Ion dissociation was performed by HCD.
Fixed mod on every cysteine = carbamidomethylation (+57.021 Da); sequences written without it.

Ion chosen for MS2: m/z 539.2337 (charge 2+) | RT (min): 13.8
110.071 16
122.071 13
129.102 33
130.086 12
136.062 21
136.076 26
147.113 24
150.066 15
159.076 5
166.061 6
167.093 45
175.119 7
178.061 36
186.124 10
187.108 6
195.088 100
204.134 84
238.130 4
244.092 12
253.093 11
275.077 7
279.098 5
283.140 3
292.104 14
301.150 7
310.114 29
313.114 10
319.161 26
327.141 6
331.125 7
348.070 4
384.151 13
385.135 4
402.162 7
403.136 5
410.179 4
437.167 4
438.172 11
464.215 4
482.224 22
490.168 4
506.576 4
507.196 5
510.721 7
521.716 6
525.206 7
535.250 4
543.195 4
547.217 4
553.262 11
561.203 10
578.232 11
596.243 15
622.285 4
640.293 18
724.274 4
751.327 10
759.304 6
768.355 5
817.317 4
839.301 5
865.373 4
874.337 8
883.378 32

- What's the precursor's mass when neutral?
  1076.453 Da, the result of (m/z minus 1.00728) times 2.

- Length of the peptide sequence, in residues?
  Residues: 10.

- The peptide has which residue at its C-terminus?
  Lysine [K].

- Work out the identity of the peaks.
  110.071,imm. H
129.102,y1-18
130.086,y1-17
136.076,imm. Y
147.113,y1
159.076,internal SA
167.093,a2
186.124,y2-18
187.108,y2-17
195.088,b2
204.134,y2
244.092,internal DQ
253.093,internal HD
279.098,internal YD
292.104,b3-18
301.150,y3-18
310.114,b3
313.114,internal DQS-18
319.161,y3
331.125,internal DQS
402.162,internal DQSA
410.179,a4
437.167,internal SAYD
438.172,b4
464.215,y4-18
482.224,y4
507.196,b5-18
510.721,y9(2+)
525.206,b5
535.250,y5-18
553.262,y5
578.232,b6-18
596.243,b6
622.285,y6-18
640.293,y6
751.327,y7-17
759.304,b7
768.355,y7
865.373,y8-18
874.337,b8
883.378,y8

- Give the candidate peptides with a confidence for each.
  #1 GHDQSAYDGK: confident, 99%

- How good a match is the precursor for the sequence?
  +0.5 ppm, based on a calculated m/z of 539.2334.

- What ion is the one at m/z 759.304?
  The peak at m/z 759.304 is the ion b7, which here means the first 7 residues (GHDQSAY), charge 1+.

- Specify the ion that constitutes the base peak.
  m/z: 195.088 | Ion: b2 | Description: the first 2 residues (GH), charge 1+